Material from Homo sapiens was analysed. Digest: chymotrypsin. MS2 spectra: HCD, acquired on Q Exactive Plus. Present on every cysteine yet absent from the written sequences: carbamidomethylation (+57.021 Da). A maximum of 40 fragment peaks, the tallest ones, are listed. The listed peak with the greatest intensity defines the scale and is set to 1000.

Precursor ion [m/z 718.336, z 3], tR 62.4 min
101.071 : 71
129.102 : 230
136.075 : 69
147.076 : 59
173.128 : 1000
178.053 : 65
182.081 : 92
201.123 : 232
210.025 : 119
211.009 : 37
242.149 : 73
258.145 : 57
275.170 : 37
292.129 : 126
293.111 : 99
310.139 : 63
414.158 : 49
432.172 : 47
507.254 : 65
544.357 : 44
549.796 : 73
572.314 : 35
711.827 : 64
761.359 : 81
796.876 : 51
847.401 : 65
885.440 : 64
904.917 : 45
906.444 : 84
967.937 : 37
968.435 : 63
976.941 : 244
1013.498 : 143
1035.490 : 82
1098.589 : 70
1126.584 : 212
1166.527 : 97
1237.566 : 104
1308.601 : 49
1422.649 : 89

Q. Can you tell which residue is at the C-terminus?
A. Q, that is, glutamine.

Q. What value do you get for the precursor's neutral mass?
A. It comes to 2151.986 Da, via (m/z − 1.00728) × 3.

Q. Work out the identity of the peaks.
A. 147.076 [y(1) +Q], 275.170 [y(2) +K], 544.357 [y(4) +RI], 906.444 [y(7) +SCD], 1035.490 [y(8) +E], 1166.527 [y(9) +M], 1237.566 [y(10) +A], 1308.601 [y(11) +A], 1422.649 [y(12) +N], 711.827 [y(12)++], 761.359 [y(13)++ +V], 796.876 [y(14)++ +A], 847.401 [y(15)++ +T], 904.917 [y(16)++ +D], 976.941 [y(18)++ +GS], 201.123 [b(2) +SL], 258.145 [b(3) +G], 967.937 [y(18)-H2O++], 968.435 [y(18)-NH3++], 173.128 [a(2)], 101.071 [Imm-Q]

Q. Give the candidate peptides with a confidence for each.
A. SLGSDTAVNAAMESCDRIKQ
Probability correct: 0.99

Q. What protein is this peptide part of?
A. ATP-dependent 6-phosphofructokinase, liver type (PFKL, P17858), residues 538 to 557.

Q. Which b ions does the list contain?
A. b2 and b3.